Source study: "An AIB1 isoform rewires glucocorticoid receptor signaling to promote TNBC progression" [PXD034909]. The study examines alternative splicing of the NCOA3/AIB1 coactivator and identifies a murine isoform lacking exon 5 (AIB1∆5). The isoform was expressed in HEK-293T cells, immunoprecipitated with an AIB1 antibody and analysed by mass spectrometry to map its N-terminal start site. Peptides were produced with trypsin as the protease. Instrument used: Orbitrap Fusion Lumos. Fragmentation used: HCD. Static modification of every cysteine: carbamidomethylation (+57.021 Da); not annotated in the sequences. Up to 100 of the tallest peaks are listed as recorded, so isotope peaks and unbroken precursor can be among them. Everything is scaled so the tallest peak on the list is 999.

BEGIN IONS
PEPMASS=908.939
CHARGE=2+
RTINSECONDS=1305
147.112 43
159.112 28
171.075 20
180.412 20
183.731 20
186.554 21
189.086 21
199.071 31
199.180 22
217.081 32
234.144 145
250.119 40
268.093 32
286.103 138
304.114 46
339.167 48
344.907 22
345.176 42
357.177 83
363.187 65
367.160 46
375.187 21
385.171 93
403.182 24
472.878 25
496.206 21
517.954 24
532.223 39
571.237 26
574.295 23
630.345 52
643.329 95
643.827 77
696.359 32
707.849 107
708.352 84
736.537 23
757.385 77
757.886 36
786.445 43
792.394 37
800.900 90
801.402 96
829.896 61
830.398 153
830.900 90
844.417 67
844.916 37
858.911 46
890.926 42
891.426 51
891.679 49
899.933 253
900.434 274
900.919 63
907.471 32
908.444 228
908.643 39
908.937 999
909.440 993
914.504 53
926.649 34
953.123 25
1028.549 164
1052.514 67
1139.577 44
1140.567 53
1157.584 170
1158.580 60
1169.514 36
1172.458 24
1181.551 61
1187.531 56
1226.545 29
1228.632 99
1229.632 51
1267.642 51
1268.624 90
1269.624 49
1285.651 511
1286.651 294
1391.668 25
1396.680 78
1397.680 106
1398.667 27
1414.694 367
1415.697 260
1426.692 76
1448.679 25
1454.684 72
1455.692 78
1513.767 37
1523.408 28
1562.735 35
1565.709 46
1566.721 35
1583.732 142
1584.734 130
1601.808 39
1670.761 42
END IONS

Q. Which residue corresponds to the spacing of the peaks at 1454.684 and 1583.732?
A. Delta = 129.048; match: glutamate (E) (residue mass 129.043).

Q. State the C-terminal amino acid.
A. Residue: lysine (K).

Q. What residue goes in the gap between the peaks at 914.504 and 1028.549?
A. It works out to 114.045, which fits asparagine (N) (residue mass 114.043).

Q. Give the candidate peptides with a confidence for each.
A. ESSVEGAENQRGPLESK (prob. 99%)

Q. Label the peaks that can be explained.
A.
  147.11 y_1
  234.14 y_2
  363.19 y_3
  630.35 y_6
  786.45 y_7
  914.50 y_8
  1028.55 y_9
  1157.58 y_10
  1228.63 y_11
  1285.65 y_12
  643.33 y_12++
  1414.69 y_13
  707.85 y_13++
  1513.77 y_14
  757.39 y_14++
  800.90 y_15++
  844.42 y_16++
  217.08 b_2
  304.11 b_3
  403.18 b_4
  532.22 b_5
  1187.53 b_11
  1454.68 b_14
  1583.73 b_15
  1670.76 b_16
  345.18 y_3-H2O
  1139.58 y_10-H2O
  1140.57 y_10-NH3
  1267.64 y_12-H2O
  1268.62 y_12-NH3
  1396.68 y_13-H2O
  1397.68 y_13-NH3
  792.39 y_15-NH3++
  199.07 b_2-H2O
  286.10 b_3-H2O
  385.17 b_4-H2O
  571.24 b_6-H2O
  1169.51 b_11-H2O
  1226.55 b_12-H2O
  1565.71 b_15-H2O
  189.09 a_2
  375.19 a_4
  1426.69 a_14
  899.93 p-H2O++
  908.94 p++
  357.18 int. VEGA
  643.83 y_12++ iso1
  708.35 y_13++ iso1
  757.89 y_14++ iso1
  801.40 y_15++ iso1
  844.92 y_16++ iso1
  900.43 p-H2O++ iso1
  909.44 p++ iso1
  1158.58 y_10 iso1
  1229.63 y_11 iso1
  1269.62 y_12-NH3 iso1
  1286.65 y_12 iso1
  1415.70 y_13 iso1
  1455.69 b_14 iso1
  1566.72 b_15-H2O iso1
  1584.73 b_15 iso1

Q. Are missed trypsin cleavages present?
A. 1: after R11.

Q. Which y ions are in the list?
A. y1, y2, y3, y6, y7, y8, y9, y10, y11, y12, y13, y14, y15 and y16.

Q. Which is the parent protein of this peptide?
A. Nuclear receptor coactivator 3 (NCOA3, Q9Y6Q9), residues 600 to 616.